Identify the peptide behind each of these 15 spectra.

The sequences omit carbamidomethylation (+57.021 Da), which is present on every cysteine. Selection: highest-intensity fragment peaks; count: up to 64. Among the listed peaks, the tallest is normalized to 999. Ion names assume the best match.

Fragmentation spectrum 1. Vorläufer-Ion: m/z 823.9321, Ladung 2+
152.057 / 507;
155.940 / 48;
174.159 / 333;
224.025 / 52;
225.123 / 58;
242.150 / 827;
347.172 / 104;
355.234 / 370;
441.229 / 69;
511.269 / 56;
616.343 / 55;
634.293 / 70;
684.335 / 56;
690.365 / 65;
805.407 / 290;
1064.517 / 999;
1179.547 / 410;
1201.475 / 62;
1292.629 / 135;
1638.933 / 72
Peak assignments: 1064.517 is y9; 1179.547 is y10; 1292.629 is y11; 242.150 is b2; 355.234 is b3; 225.123 is b2-NH3
Proposed sequence: LQLIDPYSPVSVCR (prob. 0.90)

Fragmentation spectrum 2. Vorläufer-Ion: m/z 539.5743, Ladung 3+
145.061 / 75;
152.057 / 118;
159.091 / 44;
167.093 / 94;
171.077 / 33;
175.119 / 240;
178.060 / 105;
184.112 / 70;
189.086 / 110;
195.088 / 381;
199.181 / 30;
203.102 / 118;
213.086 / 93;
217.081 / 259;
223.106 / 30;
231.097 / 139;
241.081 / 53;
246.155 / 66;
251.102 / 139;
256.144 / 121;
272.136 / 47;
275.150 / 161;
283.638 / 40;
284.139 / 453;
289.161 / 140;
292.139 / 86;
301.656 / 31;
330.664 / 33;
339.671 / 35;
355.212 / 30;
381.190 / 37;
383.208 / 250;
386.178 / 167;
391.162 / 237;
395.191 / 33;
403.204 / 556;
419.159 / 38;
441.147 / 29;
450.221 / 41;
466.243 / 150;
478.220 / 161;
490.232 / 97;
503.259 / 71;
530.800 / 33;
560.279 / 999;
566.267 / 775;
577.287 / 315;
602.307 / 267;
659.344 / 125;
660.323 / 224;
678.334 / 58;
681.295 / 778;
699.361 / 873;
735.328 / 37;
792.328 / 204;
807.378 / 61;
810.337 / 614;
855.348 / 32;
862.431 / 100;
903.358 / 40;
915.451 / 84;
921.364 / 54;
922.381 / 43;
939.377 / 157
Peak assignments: 175.119 is y1; 289.161 is y2; 403.204 is y3; 566.267 is y4; 283.638 is y4^2; 681.295 is y5; 810.337 is y6; 939.377 is y7; 195.088 is b2; 292.139 is b3; 478.220 is b4; 577.287 is b5; 678.334 is b6; 339.671 is b6^2; 807.378 is b7; 272.136 is y2-NH3; 386.178 is y3-NH3; 792.328 is y6-H2O; 921.364 is y7-H2O; 660.323 is b6-H2O; 330.664 is b6-H2O^2; 395.191 is b7-H2O^2; 167.093 is a2; 450.221 is a4; 203.102 is internal-TE-CO; 213.086 is internal-TE-H2O; 231.097 is internal-TE; 256.144 is internal-PW-CO; 284.139 is internal-PW; 383.208 is internal-PWV; 159.091 is imm. W
Proposed sequence: GHPWVTEEDYNNR (prob. 0.99)

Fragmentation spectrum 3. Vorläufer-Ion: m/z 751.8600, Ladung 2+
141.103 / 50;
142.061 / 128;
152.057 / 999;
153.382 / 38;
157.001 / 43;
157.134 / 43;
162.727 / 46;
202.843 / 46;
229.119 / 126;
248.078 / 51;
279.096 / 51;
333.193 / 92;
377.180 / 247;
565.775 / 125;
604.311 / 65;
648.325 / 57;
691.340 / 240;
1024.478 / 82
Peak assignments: 333.193 is y2; 604.311 is y5; 691.340 is y6; 565.775 is y10^2; 229.119 is b2
Proposed sequence: LDSGPNDISAAEWK (prob. 0.90)

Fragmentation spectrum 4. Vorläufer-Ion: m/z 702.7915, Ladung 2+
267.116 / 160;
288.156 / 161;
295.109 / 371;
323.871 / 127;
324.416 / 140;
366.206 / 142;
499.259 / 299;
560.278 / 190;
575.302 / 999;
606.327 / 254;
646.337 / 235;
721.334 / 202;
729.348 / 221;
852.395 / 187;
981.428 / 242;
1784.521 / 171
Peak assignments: 606.327 is y6; 721.334 is y7; 852.395 is y8; 981.428 is y9; 295.109 is b2; 267.116 is a2; 288.156 is internal-TSV
Proposed sequence: M[Oxidation]FEEMDTSVSGR (prob. 0.90)

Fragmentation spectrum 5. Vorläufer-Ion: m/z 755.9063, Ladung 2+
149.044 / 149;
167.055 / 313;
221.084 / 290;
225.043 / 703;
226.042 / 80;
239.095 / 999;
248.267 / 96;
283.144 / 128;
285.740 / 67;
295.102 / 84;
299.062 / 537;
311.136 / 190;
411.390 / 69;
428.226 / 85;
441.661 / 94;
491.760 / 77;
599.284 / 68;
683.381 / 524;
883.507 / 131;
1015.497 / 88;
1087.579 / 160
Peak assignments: 683.381 is y6; 883.507 is y8; 1087.579 is y10; 311.136 is b2; 283.144 is a2
Proposed sequence: FYLGFTVPINPSR (prob. 0.90)

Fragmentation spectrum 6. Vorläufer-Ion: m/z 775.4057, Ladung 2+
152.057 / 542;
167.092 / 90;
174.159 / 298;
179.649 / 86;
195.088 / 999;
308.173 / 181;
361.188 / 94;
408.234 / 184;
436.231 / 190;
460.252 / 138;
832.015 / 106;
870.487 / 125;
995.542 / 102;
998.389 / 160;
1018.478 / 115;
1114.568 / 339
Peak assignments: 870.487 is y8; 1114.568 is y10; 195.088 is b2; 308.173 is b3; 436.231 is b5; 167.092 is a2; 408.234 is a5
Proposed sequence: GHIGAPM[Oxidation]PGDVLELK (prob. 0.90)

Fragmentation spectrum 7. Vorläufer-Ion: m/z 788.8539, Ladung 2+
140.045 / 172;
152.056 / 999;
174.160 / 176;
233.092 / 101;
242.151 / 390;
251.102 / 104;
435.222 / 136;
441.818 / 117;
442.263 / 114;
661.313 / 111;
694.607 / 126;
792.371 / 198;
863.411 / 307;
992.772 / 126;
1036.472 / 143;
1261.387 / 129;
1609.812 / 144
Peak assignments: 435.222 is y4; 792.371 is y7; 863.411 is y8; 251.102 is b2; 233.092 is b2-H2O
Proposed sequence: YSFANMAELDNSSK (prob. 0.90)

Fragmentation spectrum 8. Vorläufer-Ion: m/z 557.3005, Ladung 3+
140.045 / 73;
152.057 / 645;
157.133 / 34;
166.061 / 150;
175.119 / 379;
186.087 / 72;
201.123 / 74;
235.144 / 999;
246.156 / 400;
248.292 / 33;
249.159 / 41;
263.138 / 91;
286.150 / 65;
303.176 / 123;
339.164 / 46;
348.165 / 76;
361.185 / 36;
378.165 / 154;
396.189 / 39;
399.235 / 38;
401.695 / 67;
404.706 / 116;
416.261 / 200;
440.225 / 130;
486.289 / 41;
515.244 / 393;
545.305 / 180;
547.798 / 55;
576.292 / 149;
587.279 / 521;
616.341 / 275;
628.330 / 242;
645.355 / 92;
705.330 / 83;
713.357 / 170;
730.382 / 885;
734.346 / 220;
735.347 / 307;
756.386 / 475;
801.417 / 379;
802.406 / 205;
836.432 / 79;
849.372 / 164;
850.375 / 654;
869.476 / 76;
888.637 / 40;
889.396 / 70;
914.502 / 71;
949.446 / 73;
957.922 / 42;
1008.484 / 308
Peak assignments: 175.119 is y1; 303.176 is y2; 416.261 is y3; 545.305 is y4; 616.341 is y5; 730.382 is y6; 801.417 is y7; 914.502 is y8; 515.244 is b5; 628.330 is b6; 756.386 is b7; 869.476 is b8; 286.150 is y2-NH3; 399.235 is y3-NH3; 713.357 is y6-NH3
Proposed sequence: KAEADLQLANAEIQR (prob. 0.99)

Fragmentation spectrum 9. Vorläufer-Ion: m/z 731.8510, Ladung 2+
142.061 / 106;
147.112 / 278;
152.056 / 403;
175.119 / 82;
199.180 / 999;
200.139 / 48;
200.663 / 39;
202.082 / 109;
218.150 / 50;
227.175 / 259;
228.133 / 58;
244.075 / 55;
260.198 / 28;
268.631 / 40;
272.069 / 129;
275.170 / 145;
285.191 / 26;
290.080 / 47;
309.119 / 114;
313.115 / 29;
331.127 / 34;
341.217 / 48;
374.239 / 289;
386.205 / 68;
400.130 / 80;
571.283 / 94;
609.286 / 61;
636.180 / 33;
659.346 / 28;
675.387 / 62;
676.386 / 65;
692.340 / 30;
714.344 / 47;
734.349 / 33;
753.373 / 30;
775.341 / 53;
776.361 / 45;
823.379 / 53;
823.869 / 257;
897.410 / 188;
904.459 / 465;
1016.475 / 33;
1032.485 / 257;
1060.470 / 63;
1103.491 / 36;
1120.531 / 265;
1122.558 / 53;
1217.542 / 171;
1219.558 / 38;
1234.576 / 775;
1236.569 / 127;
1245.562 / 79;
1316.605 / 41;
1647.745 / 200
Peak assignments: 147.112 is y1; 218.150 is y2; 275.170 is y3; 571.283 is b5; 734.349 is b6; 897.410 is b7; 1060.470 is b8; 1245.562 is b10; 1316.605 is b11; 200.139 is y2-H2O; 386.205 is y4-NH3; 1032.485 is a8
Proposed sequence: LRDADYYYQGAK (prob. 0.90)

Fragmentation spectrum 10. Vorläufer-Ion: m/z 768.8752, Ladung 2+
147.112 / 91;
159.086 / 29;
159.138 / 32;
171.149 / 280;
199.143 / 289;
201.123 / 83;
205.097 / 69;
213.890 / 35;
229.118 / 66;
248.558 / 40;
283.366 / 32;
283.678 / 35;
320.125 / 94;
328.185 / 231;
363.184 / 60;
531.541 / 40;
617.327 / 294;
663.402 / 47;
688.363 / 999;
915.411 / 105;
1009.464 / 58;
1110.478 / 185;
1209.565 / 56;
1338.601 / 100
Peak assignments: 147.112 is y1; 1209.565 is y11; 1338.601 is y12; 199.143 is b2; 328.185 is b3; 171.149 is a2
Proposed sequence: VVEVTDEEAAAFEK (prob. 0.90)

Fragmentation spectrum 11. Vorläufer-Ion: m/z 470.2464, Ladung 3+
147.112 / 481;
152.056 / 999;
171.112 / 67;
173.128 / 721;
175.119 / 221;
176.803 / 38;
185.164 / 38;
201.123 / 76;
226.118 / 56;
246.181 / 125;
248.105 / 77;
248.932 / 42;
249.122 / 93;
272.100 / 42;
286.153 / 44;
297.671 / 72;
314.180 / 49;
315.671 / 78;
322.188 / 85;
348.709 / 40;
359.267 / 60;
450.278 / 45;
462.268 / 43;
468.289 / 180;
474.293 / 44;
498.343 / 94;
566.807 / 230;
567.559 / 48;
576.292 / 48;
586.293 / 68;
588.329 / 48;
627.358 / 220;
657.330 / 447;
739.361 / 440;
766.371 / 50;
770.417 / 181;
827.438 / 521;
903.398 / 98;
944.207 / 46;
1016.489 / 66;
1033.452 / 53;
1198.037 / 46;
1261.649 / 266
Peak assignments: 147.112 is y1; 246.181 is y2; 359.267 is y3; 474.293 is y4; 588.329 is y5; 566.807 is y9^2; 1261.649 is y10; 286.153 is y5-NH3^2; 249.122 is a2
Proposed sequence: FERPQYNDLVK (prob. 0.99)

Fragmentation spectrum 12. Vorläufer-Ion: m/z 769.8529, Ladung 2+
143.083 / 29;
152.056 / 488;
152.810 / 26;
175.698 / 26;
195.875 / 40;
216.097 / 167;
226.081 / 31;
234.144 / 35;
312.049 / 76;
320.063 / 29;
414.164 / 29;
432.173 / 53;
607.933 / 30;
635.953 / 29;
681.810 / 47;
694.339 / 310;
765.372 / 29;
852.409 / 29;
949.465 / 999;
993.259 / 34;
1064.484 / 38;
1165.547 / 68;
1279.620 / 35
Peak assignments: 234.144 is y2; 694.339 is y6; 765.372 is y7; 852.409 is y8; 949.465 is y9; 1064.484 is y10; 1165.547 is y11; 681.810 is y13-H2O^2; 216.097 is internal-TN; 432.173 is internal-TNTD
Proposed sequence: ASTNTDPSAPTDFSK (prob. 0.99)

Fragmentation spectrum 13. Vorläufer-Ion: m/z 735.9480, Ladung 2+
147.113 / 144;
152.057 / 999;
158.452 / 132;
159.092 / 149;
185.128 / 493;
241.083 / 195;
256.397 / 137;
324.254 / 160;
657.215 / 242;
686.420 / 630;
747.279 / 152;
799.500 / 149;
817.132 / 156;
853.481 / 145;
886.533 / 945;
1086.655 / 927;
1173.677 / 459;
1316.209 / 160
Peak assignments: 686.420 is y6; 799.500 is y7; 886.533 is y8; 1086.655 is y10; 1173.677 is y11; 185.128 is b2
Proposed sequence: LALSSLSLPLTVTR (prob. 0.90)

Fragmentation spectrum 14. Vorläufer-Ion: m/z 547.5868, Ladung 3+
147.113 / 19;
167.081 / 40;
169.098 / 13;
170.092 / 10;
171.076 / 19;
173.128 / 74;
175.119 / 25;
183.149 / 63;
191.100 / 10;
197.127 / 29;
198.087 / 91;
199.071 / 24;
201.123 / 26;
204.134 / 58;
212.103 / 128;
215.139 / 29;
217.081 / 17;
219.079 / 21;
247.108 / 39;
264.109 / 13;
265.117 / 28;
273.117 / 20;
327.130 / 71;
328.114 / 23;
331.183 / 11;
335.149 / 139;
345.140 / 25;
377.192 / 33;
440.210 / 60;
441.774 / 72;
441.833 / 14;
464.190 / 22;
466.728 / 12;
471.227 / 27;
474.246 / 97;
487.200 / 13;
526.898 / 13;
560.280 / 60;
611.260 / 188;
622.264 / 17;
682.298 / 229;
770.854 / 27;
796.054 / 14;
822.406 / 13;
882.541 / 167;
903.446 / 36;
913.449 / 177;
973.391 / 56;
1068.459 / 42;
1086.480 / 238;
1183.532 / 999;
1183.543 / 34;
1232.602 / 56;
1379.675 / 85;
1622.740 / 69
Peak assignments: 175.119 is y1; 335.149 is y2; 464.190 is y3; 611.260 is y4; 682.298 is y5; 199.071 is b2; 328.114 is b3; 822.406 is b8; 973.391 is y8-NH3; 487.200 is y8-NH3^2; 1086.480 is y9-NH3; 1183.532 is y10-NH3; 471.227 is b9-H2O^2; 171.076 is a2; 217.081 is internal-SE
Proposed sequence: [Gln->pyro-Glu]-QSEIPLNGHAFECR (prob. 0.99)

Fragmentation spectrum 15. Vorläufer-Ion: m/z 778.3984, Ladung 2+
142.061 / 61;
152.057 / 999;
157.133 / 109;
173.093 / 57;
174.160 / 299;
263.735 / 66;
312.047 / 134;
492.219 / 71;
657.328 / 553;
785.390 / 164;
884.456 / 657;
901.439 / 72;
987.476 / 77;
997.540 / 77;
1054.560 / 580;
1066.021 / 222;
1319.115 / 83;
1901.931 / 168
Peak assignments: 657.328 is y5; 785.390 is y6; 884.456 is y7; 997.540 is y8; 1054.560 is y9; 157.133 is a2
Proposed sequence: ALMDAGIVQPQEQR (prob. 0.90)

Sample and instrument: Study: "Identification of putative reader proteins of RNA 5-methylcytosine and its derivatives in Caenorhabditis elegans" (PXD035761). The origin of the sample is Caenorhabditis elegans. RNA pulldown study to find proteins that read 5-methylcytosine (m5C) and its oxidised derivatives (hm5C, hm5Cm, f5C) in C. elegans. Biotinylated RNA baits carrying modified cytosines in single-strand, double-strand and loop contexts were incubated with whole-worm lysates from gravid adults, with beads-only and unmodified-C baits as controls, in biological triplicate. Digestion protease: trypsin. Note that the instrument was Q Exactive. Fragment m/z values are singly charged equivalents where a charge could be assigned, and as recorded otherwise.